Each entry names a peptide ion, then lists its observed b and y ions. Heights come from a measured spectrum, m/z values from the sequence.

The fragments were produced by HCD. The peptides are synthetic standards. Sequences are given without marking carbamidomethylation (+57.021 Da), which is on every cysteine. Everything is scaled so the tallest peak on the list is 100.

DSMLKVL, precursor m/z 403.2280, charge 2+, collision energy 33
132.102 89 y1
203.066 72 b2
231.170 32 y2
302.199 9 y5++
334.107 38 b3
345.715 2 y6++
359.265 100 y3
447.191 19 b4
472.349 78 y4
575.286 2 b5
603.390 27 y5
674.354 18 b6
690.422 3 y6

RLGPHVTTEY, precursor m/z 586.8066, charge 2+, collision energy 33
182.081 21 y1
270.192 5 b2
281.166 100 b5++
311.124 8 y2
327.214 8 b3
330.701 46 b6++
381.224 57 b7++
412.171 7 y3
424.267 14 b4
431.748 26 b8++
496.270 36 b9++
513.219 4 y4
561.326 89 b5
612.288 1 y5
660.394 57 b6
749.346 1 y6
761.442 20 b7
846.399 1 y7
862.489 9 b8
903.421 1 y8
991.532 12 b9

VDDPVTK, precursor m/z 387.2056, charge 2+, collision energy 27
147.113 16 y1
215.103 18 b2
248.160 13 y2
330.130 9 b3
444.282 74 y4
559.309 47 y5
674.336 100 y6

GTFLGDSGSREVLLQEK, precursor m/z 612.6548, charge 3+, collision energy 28
147.113 7 y1
159.076 4 b2
276.155 4 y2
306.145 6 b3
404.214 2 y3
419.229 2 b4
517.298 3 y4
579.828 3 y10++
623.344 18 y11++
680.857 8 y12++
709.368 100 y13++
765.910 40 y14++
839.444 21 y15++
845.426 2 b16++

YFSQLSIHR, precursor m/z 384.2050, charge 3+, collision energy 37
156.593 5 y2++
175.119 100 y1
213.135 3 y3++
256.651 5 y4++
311.139 9 b2
312.178 49 y2
420.738 2 y7++
425.262 29 y3
494.272 6 y8++
512.294 92 y4
625.378 74 y5
753.437 12 y6
840.469 16 y7

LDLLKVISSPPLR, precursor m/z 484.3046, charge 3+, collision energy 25
175.119 4 y1
229.118 45 b2
241.658 73 y4++
285.174 11 y5++
328.690 4 y6++
342.202 17 b3
385.256 46 y3
398.271 1 b7++
441.787 2 b8++
455.286 7 b4
482.309 100 y4
485.303 4 b9++
498.814 24 y9++
555.356 26 y10++
569.341 39 y5
583.381 5 b5
611.898 77 y11++
656.373 64 y6
669.411 96 y12++
682.450 35 b6
769.457 33 y7
795.534 14 b7
868.525 19 y8
882.566 8 b8
969.598 11 b9
996.620 1 y9

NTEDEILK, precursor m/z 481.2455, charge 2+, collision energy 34
147.113 100 y1
216.098 31 b2
260.197 89 y2
373.281 22 y3
424.224 5 y7++
502.324 19 y4
617.350 72 y5
746.393 63 y6
847.441 28 y7

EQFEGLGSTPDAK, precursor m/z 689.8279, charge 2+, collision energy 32
147.113 8 y1
218.150 40 y2
258.108 52 b2
333.177 6 y3
394.711 1 y8++
405.177 8 b3
430.230 100 y4
531.277 18 y5
534.219 1 b4
561.277 1 y11++
591.241 1 b5
618.309 12 y6
675.331 74 y7
704.325 1 b6
788.415 13 y8
845.436 52 y9
974.479 19 y10
1121.547 26 y11

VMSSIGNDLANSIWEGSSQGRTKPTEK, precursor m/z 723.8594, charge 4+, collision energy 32
147.113 7 y1
231.116 22 b2
276.155 2 y2
318.148 5 b3
377.203 2 y3
405.180 3 b4
474.256 18 y4
518.264 6 b5
522.793 2 y9++
530.934 4 y14+++
602.351 2 y5
609.826 5 y11++
638.336 45 y12++
659.333 2 y18+++
689.329 2 b7
702.857 41 y13++
792.391 1 y22+++
795.897 100 y14++
804.356 10 b8
830.086 2 y23+++
852.439 14 y15++
895.955 11 y16++
917.440 3 b9
952.977 19 y17++
988.477 16 b10
988.495 16 y18++
1045.037 4 y19++
1102.520 4 b11
1102.551 4 y20++
1159.572 3 y21++
1188.083 6 y22++
1189.552 7 b12
1258.614 2 b24++
1275.665 4 y12
1404.708 1 y13
1590.787 1 y14

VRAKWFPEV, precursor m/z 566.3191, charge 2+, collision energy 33
118.086 4 y1
247.129 7 y2
256.177 4 b2
344.182 80 y3
394.732 11 b6++
443.258 13 b7++
455.309 13 b4
491.250 10 y4
507.780 14 b8++
516.785 18 y8++
641.388 21 b5
788.457 100 b6
1014.552 7 b8

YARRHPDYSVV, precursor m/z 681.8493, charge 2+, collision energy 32
217.155 2 y2
342.688 2 b5++
391.209 3 b3
391.214 3 b6++
448.728 100 b7++
530.260 4 b8++
547.310 5 b4
573.776 5 b9++
600.318 1 y10++
623.310 6 b10++
679.330 5 y6
684.369 2 b5
816.389 3 y7
972.490 2 y8